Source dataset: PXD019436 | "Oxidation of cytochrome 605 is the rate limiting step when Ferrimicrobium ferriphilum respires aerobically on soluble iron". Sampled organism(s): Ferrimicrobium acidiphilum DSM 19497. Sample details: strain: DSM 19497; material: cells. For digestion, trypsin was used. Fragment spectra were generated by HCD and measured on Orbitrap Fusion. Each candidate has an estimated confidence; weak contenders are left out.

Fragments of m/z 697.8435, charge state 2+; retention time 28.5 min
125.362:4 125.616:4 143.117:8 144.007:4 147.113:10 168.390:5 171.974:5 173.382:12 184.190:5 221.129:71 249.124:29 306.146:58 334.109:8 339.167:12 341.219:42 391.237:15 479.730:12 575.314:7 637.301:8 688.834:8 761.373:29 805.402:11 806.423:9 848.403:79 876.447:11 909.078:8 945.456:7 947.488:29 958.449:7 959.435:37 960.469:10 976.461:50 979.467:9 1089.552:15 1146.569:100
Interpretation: TFGLQSGEEEAVK
Chance of being right: 0.99
Elemental formula: C60H95N15O23 | Theoretical neutral mass: 1393.6725 Da | Error: -0.1 ppm | Share of listed intensity explained: 68% | Bond coverage: 6 of 12 | Protein: L-glyceraldehyde 3-phosphate reductase (gpr3, A0A0D8FSN1) | Position in protein: 24-36 | Order taken from the database: T1-F2, G7-V12
Labelled peaks: y11 1146.569, y8 848.403, a2 221.129, b3 306.146, y9 976.461, y9-NH3 959.435, y7 761.373, b2 249.124, y10 1089.552, y9-H2O 2+ 479.730, y1 147.113, p-H2O 2+ 688.834, y9-H2O 958.449